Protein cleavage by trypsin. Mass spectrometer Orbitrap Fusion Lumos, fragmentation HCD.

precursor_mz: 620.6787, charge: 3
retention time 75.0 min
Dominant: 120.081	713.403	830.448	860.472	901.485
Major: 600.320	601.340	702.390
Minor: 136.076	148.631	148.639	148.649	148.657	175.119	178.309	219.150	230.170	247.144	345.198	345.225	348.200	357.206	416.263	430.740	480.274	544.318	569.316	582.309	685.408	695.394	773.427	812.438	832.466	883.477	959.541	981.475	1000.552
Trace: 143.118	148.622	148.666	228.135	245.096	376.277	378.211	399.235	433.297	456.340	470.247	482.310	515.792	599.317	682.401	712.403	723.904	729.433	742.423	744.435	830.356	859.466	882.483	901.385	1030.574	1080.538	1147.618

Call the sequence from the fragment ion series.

Given a precursor m/z of 620.6787 and a charge of 3+, the neutral mass equals 1859.014 Da.

y ions in order from the C-terminus, measured from water plus a proton (19.018):
y1 175.119: +156.101 = R
y3 345.225: +170.106 = possibly A + V, or G + L/I
y4 416.263: +71.038 = A
y5 544.318: +128.055 = Q
y6 601.340: +57.022 = G
y7 702.390: +101.050 = T
y8 773.427: +71.037 = A
y9 830.448: +57.021 = G
y10 901.485: +71.037 = A
y11 1000.552: +99.067 = V
y12 1147.618: +147.066 = F
Delta (MH+ - last y): 712.40 = a stretch of undetermined residues

b fragments, read from the N-terminus, starting with one proton (1.007):
b1 345.198: +344.191 = D with the terminal +229.16
b(n) 600.320: +255.122 = a stretch of undetermined residues
b(n) 713.403: +113.083 = L/I
b(n) 860.472: +147.069 = F
b(n) 959.541: +99.069 = V
b(n) 1030.574: +71.033 = A

So far the sequence reads (+229.16)-D<255.122>LFVAGATGQA<170.106>R, with masses in place of the unread parts. I and L are not distinguished.

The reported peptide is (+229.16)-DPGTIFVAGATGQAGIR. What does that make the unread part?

- PGT: calculated 255.122, observed 255.122
- GI: calculated 170.106, observed 170.106
Total: 1859.010 Da calculated, 1859.014 Da from the precursor.

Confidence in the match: 0.99
Matched peaks: y1 175.119; y3 345.225; y4 416.263; y5 544.318; y6 601.340; y7 702.390; y8 773.427; y9 830.448; y10 901.485; y11 1000.552; y12 1147.618; b1 345.198; b4 600.320; b5 713.403; b6 860.472; b7 959.541; b8 1030.574; y4-17 399.235; y8-18^2 378.211; y9-18 812.438; y10-18 883.477; b4-18 582.309; b5-18 695.394; a5 685.408; int(FV-28) 219.150; int(VAG) 228.135; int(FV) 247.144; immonium F 120.081; tag ion 230.170